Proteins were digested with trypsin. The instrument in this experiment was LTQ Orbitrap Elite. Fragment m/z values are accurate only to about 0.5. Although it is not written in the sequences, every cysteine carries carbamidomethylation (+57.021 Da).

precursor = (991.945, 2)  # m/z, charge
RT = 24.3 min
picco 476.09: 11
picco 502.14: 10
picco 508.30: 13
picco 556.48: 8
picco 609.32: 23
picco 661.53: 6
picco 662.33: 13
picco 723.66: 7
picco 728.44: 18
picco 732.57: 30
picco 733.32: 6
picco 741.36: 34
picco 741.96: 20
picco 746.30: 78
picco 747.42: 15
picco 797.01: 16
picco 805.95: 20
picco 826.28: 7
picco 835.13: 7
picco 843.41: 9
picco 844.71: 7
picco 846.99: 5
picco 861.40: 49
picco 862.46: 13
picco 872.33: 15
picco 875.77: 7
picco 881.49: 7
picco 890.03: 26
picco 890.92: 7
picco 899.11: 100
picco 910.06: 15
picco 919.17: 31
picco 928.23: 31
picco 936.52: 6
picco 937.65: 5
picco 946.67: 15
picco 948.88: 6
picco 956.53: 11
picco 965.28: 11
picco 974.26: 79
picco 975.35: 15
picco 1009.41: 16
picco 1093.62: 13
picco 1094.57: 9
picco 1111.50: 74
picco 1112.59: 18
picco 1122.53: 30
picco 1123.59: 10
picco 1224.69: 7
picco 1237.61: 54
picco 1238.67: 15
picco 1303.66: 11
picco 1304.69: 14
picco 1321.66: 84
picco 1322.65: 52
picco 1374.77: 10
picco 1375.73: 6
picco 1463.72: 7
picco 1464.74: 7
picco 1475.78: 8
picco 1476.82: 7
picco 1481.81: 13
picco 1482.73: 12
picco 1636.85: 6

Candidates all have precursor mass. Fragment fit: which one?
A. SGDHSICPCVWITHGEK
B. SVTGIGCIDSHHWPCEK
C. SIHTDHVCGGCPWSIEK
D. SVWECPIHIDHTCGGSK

Final answer: D, SVWECPIHIDHTCGGSK. Ion types: b and y; matched: 4 for A, 3 for B, 7 for C and 26 for D.

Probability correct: 0.99
Annotation:
502.14  b4
508.30  y5
556.48  y10 2+
609.32  y6
661.53  y12 2+
662.33  b5
741.36  b6-H2O or y13 2+
746.30  y7
747.42  y7 13C
797.01  y14-H2O 2+
805.95  y14 2+
843.41  y8-H2O
846.99  b14 2+
861.40  y8
862.46  y8 13C
872.33  b7
890.03  y15-H2O 2+
899.11  y15 2+
919.17  b16 2+
956.53  y9-H2O
974.26  y9
975.35  y9 13C
1009.41  b8
1111.50  y10
1112.59  y10 13C
1122.53  b9
1123.59  b9 13C
1224.69  y11
1237.61  b10
1238.67  b10 13C
1303.66  y12-H2O
1304.69  y12-NH3
1321.66  y12
1322.65  y12 13C
1374.77  b11
1375.73  b11 13C
1463.72  y13-H2O
1464.74  y13-NH3
1475.78  b12
1476.82  b12 13C
1481.81  y13
1482.73  y13 13C